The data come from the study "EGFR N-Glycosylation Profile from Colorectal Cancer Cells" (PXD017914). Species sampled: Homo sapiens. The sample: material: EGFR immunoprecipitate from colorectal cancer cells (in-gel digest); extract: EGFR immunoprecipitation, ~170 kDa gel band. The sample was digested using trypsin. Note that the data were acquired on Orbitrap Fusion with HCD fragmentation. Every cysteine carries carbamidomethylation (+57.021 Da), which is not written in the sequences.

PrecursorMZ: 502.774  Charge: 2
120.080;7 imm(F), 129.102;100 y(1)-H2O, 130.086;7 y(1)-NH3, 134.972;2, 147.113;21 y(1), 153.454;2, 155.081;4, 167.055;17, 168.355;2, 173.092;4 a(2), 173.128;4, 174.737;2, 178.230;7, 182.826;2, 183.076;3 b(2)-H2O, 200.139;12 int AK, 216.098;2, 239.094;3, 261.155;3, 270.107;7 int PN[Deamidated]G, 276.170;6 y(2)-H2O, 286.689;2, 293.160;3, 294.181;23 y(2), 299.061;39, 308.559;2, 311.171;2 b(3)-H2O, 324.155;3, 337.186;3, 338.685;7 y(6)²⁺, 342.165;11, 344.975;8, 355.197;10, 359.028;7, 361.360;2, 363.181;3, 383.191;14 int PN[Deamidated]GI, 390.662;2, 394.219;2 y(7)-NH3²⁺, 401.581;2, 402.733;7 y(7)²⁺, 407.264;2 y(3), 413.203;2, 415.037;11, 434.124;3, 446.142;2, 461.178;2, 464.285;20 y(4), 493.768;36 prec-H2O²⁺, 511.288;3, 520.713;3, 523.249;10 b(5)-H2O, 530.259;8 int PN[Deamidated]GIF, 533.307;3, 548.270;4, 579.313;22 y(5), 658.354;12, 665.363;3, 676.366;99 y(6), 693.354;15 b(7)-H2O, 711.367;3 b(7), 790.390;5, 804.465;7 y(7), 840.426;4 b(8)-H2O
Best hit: EAKPN[Deamidated]GIFK, very high, 99%
Chemical formula: C46H73N11O14; Source protein: Epidermal growth factor receptor (EGFR, P00533); Species: Homo sapiens